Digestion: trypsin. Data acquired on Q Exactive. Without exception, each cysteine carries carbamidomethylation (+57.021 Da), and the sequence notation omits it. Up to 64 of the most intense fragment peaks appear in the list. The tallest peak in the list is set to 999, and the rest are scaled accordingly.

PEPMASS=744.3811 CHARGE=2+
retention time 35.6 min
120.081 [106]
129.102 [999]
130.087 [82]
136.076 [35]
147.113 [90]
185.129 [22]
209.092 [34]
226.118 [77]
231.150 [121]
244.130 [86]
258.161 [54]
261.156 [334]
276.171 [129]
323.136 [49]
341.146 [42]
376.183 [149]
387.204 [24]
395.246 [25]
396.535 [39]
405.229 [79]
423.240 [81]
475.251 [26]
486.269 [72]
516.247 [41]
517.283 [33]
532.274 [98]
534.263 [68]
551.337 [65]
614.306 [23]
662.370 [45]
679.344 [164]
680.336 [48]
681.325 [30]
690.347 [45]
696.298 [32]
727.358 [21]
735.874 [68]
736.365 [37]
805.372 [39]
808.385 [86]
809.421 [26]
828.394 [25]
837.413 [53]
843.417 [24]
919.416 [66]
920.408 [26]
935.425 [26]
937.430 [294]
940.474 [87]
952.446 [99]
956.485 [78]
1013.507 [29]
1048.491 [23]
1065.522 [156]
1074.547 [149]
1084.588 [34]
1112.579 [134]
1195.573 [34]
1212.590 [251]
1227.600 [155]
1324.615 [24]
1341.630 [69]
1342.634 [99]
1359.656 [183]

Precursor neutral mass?
Computed: 1486.748 Da. Method: (m/z − 1.00728) × 2.

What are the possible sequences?
1. KFFKEEFGVDNK (very high, 99%)

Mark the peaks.
120.081 imm(F), 129.102 y1-18, 130.087 y1-17, 147.113 y1, 244.130 y2-17, 258.161 b2-18, 261.156 y2, 276.171 b2, 376.183 y3, 395.246 a3, 405.229 b3-18, 423.240 b3, 475.251 y4, 532.274 y5, 551.337 b4, 614.306 b10(2+), 662.370 b5-18, 679.344 y6, 680.336 y11(2+), 735.874 parent-17(2+), 808.385 y7, 809.421 b6, 919.416 y8-18, 920.408 y8-17, 937.430 y8, 956.485 b7, 1013.507 b8, 1048.491 y9-17, 1065.522 y9, 1084.588 a9, 1112.579 b9, 1195.573 y10-17, 1212.590 y10, 1227.600 b10, 1324.615 b11-17, 1342.634 y11-17, 1359.656 y11

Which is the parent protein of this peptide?
Alpha-mannosidase (FUT82_03790, A0AAE6ISU0, Treponema phagedenis), residues 338 to 349; it is shared, with other genes numbering 1.

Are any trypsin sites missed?
The number of missed sites is 2: after K1 and K4.